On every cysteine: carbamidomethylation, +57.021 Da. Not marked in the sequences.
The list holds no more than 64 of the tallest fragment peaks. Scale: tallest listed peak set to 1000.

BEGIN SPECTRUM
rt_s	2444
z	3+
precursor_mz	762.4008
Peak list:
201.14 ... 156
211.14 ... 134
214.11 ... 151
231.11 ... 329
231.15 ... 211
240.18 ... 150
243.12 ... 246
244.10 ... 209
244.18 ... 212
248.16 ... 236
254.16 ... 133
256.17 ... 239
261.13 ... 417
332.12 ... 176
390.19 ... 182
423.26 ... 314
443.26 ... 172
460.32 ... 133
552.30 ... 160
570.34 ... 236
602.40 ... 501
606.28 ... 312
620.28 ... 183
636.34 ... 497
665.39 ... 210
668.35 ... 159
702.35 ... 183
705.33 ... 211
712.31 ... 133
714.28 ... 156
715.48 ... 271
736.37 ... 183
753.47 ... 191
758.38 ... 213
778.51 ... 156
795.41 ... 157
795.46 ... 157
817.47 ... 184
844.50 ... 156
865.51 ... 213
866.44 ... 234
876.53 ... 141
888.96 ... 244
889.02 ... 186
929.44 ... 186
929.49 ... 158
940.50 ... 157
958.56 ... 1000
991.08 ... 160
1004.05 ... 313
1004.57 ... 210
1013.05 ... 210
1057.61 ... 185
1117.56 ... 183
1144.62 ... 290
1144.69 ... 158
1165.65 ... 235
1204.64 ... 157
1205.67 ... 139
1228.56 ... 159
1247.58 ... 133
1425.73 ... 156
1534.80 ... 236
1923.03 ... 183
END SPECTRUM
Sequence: VFNQFTEQFSVNELAALVTK - 90%
Precursor mass error: +2.9 ppm
Intensity explained: 25%
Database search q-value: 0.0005
Neutral mass: 2284.181 Da
Order taken from the database: V1-F5, T6-F9, L17-V18, T19-K20
Fragment annotation:
248.16: y2
256.17: internal LAA
460.32: y4
602.40: y6
636.34: b5
715.48: y7
844.50: y8
958.56: y9
1057.61: y10
1144.69: y11
1228.56: b10

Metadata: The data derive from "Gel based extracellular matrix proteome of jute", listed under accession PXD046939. Organism of origin: Corchorus olitorius. Sample conditions: strain: O-4; material: seedling. Digestion protease: trypsin. Measured on TripleTOF 6600.